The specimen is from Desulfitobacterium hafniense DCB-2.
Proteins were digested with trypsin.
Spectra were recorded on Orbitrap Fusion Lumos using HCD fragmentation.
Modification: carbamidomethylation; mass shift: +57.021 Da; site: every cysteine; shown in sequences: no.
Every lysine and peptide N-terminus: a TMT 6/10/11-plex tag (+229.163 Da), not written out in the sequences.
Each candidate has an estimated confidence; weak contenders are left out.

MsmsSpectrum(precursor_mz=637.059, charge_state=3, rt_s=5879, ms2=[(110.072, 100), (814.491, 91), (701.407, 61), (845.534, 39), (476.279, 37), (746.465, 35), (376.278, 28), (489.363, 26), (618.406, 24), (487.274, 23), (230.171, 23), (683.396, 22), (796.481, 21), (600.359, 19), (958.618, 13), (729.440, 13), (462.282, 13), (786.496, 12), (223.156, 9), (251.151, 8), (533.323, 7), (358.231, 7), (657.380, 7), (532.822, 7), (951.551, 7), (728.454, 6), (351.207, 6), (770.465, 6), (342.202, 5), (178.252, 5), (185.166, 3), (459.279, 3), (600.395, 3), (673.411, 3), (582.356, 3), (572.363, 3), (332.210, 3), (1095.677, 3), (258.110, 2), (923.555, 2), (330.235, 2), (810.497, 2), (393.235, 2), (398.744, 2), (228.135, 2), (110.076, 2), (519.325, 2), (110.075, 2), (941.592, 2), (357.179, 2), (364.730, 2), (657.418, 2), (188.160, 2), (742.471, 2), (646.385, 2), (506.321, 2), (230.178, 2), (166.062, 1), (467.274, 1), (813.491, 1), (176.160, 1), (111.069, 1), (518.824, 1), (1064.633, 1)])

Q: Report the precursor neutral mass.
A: 1908.155 Da, where the mass equals 3 times (m/z − 1.00728).

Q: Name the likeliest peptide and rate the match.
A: QEITLHLVQELK (confident)

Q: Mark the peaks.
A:
m/z 110.072: imm(H)
m/z 223.156: internal LH-CO
m/z 228.135: internal VQ
m/z 230.171: cleaved tag
m/z 251.151: internal LH
m/z 258.110: internal QE
m/z 330.235: a1+
m/z 357.179: internal VQE
m/z 358.231: b1+
m/z 364.730: y4-H2O++
m/z 376.278: y1+
m/z 459.279: a2+
m/z 467.274: b6-H2O++
m/z 476.279: b6++
m/z 487.274: b2+
m/z 489.363: y2+
m/z 532.822: b7++
m/z 533.323: b7++ isotope
m/z 572.363: a3+
m/z 582.356: b8++
m/z 600.359: b3+
m/z 600.395: y3-H2O+
m/z 618.406: y3+
m/z 646.385: b9++
m/z 673.411: a4+
m/z 683.396: b4-H2O+
m/z 701.407: b4+
m/z 728.454: y4-H2O+
m/z 729.440: y4-NH3+
m/z 746.465: y4+
m/z 786.496: a5+
m/z 796.481: b5-H2O+
m/z 814.491: b5+
m/z 845.534: y5+
m/z 923.555: a6+
m/z 941.592: y6-NH3+
m/z 951.551: b6+
m/z 958.618: y6+
m/z 1064.633: b7+
m/z 1095.677: y7+